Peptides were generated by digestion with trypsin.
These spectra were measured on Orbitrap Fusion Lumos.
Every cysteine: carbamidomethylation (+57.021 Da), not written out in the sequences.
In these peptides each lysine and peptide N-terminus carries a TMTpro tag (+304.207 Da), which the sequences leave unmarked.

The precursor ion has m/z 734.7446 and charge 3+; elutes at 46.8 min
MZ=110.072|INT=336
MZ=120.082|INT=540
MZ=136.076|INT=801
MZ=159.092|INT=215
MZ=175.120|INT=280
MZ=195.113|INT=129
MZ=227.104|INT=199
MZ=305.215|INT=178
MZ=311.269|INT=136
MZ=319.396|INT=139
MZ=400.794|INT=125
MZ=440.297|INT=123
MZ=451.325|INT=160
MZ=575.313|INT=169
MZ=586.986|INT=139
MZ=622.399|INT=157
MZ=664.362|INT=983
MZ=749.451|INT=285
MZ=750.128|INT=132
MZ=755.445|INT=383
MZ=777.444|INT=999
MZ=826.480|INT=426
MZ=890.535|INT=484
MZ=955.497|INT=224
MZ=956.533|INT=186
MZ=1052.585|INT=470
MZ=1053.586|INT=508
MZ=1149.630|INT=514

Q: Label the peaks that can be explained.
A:
y1 +R	175.120
y6	755.445
y7 +A	826.480
y9 +PE	1052.585
y10 +P	1149.630
y10^2	575.313
b4	664.362
b5 +L	777.444
b6 +L	890.535
b7 +Y	1053.586
a5	749.451
int. PP	195.113
int. PE	227.104
Y immonium	136.076
tag ion	305.215

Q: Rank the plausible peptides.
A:
- NTSGLLYPPEAPELQIR [0.99]

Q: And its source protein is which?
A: Trafficking protein particle complex 8 (Trappc8, A0A286YCX6), residues 408 to 424.

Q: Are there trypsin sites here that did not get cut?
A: Count: 0.